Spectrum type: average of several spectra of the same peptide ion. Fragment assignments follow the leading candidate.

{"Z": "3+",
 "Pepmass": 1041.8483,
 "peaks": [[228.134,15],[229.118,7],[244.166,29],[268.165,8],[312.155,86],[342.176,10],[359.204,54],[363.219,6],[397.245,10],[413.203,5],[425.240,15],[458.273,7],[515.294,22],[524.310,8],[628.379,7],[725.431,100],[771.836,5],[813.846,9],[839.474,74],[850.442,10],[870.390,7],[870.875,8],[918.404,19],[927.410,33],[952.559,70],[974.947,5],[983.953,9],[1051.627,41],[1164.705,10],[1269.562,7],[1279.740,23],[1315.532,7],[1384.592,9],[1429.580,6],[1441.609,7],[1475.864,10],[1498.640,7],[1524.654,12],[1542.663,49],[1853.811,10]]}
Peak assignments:
ion	m/z
b2	228.13
internal DI	229.12
internal PLG	268.17
internal PVD	312.16
y3-NH3	342.18
y3	359.20
y7²⁺	363.22
internal PVDI	425.24
y4	458.27
y5	515.29
internal PVDIV	524.31
y6	628.38
y7	725.43
y8	839.47
y9	952.56
y10	1051.63
y11	1164.71
b11-CH4SO	1269.56
y12	1279.74
y14	1475.86
Likeliest peptide: INPIEDM[Oxidation]PYDENGT[Carbamyl]PVDIVLNPLGVPSR
Conf.: 0.85
Next best: none of these (0.15)
Modifications: oxidation on M7 and carbamylation on T14
Protein: DNA-directed RNA polymerase subunit beta (rpoB, P0A8V2)
Protein's organism: Escherichia coli
Order not fixed by the main ion series: I1-N2, P3-T14, P15-V16, P26-R28

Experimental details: This one is from Escherichia coli. Peptide fragmentation: HCD.